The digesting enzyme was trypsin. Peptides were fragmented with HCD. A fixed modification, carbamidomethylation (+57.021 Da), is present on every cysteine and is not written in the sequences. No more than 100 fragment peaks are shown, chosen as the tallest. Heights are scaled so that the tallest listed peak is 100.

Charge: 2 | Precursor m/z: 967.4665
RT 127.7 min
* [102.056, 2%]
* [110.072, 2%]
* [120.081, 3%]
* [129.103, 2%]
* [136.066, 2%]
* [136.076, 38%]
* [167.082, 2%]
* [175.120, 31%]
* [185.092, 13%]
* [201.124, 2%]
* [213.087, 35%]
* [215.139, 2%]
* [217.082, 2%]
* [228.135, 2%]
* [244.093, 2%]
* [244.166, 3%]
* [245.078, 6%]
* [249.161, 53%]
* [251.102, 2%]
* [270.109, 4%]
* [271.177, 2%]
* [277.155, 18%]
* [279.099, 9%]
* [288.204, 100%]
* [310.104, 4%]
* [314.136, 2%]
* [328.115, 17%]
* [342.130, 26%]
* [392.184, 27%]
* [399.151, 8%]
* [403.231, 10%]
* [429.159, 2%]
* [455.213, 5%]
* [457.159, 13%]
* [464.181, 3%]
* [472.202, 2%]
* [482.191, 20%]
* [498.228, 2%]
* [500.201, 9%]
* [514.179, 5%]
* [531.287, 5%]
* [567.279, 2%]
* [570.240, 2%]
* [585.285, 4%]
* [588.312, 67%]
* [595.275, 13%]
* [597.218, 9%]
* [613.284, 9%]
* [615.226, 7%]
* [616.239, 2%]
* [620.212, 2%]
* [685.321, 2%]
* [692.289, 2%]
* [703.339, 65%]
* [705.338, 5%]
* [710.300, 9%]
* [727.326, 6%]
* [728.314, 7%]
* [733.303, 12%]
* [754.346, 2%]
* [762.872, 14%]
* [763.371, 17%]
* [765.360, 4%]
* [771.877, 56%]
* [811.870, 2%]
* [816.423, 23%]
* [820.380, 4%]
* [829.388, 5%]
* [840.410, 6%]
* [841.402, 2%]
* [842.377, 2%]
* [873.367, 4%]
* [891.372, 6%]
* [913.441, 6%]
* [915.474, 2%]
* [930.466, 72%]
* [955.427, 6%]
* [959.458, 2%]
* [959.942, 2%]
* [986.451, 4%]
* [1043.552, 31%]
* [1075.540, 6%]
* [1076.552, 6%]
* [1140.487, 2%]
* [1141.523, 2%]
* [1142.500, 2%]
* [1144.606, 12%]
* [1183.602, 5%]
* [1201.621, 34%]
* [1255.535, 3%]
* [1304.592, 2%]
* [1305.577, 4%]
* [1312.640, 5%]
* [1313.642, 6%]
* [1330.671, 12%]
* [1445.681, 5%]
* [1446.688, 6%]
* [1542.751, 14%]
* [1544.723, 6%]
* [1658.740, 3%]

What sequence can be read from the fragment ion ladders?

Neutral precursor mass: 1932.918 Da, from m/z 967.4665 at charge 2+.

y series | from C-terminus | start H2O + H+ (19.018):
y1 175.120: +156.102 = R
y2 288.204: +113.084 = L/I
y3 403.231: +115.027 = D
y4 531.287: +128.056 = Q
y5 588.312: +57.025 = G
y6 703.339: +115.027 = D
y7 816.423: +113.084 = L/I
y8 930.466: +114.043 = N
y9 1043.552: +113.086 = L/I
y10 1144.606: +101.054 = T
y11 1201.621: +57.015 = G
y12 1330.671: +129.050 = E
y13 1445.681: +115.010 = D
y14 1542.751: +97.070 = P
Subtracting the last y ion from MH+: 391.17 = a gap that this step does not resolve

b series from the N-terminal end, starting value H+ (1.007):
b2 277.155: +276.148 = a gap that may be L/I + Y (this step gives no order)
b3 392.184: +115.029 = D
b? 733.303: +341.119 = a gap that this step does not resolve
b? 891.372: +158.069 = a gap that may be A + S, or G + T (this step gives no order)

That gives [276.148]DPDEGTLNLDGQDLR; these steps do not settle the rest. L = Leu or Ile.

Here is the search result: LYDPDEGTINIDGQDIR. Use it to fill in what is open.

LY weighs 276.147, for the gap of 276.148.
Peptide mass: 1932.907 Da (calculated).

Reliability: very strong
Matched peaks:
102.056  imm. E
136.076  imm. Y
175.120  y(1)
185.092  internal DP-CO
213.087  internal DP
215.139  internal TI
217.082  internal DE-CO
228.135  internal IN
244.093  internal QD
245.078  internal DE
249.161  a(2)
251.102  internal YD-CO
271.177  y(2)-NH3
277.155  b(2)
279.099  internal YD
288.204  y(2)
328.115  internal DPD
342.130  internal PDE
392.184  b(3)
399.151  internal PDEG
403.231  y(3)
457.159  internal DPDE
500.201  internal PDEGT
531.287  y(4)
588.312  y(5)
613.284  internal PDEGTI
703.339  y(6)
733.303  b(6)
762.872  y(14)-H2O++
763.371  y(14)-H2O++ iso1
771.877  y(14)++
816.423  y(7)
820.380  y(15)-H2O++
829.388  y(15)++
873.367  b(8)-H2O
891.372  b(8)
913.441  y(8)-NH3
930.466  y(8)
986.451  b(9)-H2O
1043.552  y(9)
1144.606  y(10)
1183.602  y(11)-H2O
1201.621  y(11)
1312.640  y(12)-H2O
1313.642  y(12)-NH3
1330.671  y(12)
1445.681  y(13)
1446.688  y(13) iso1
1542.751  y(14)